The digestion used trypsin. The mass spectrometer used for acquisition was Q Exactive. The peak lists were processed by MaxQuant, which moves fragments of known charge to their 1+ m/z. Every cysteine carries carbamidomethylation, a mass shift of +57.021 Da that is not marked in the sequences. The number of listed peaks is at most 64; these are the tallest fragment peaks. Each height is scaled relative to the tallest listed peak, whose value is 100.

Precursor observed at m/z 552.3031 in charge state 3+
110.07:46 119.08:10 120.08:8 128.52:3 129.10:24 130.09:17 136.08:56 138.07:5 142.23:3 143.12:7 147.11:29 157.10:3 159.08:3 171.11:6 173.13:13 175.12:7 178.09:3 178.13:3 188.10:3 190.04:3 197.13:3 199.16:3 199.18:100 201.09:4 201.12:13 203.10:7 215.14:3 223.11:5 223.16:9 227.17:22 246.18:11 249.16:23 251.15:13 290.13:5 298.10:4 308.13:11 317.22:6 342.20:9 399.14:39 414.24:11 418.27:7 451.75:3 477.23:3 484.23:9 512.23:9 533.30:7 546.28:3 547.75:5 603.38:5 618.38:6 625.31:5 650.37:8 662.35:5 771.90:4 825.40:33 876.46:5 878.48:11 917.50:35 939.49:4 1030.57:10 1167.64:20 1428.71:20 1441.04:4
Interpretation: IITCHIGNGASLTAVK
Certainty: 99%
Formula: C71H123N21O22S; Precursor mass error: +0.1 ppm; Matched intensity: 60%
Labelled peaks: 110.07 -> imm(H), 129.10 -> y1-H2O, 130.09 -> y1-NH3, 143.12 -> int IG-CO, 147.11 -> y1, 159.08 -> int AS, 171.11 -> int IG, 197.13 -> int IT-H2O, 199.18 -> a2, 201.12 -> y4-NH3^2+, 215.14 -> int IT, 223.16 -> int HI-CO, 227.17 -> b2, 246.18 -> y2, 251.15 -> int HI, 298.10 -> int CH, 317.22 -> y3, 399.14 -> int TCH, 418.27 -> y4, 512.23 -> int ITCH, 618.38 -> y6, 625.31 -> b5, 917.50 -> y10, 1030.57 -> y11, 1167.64 -> y12, 1428.71 -> y14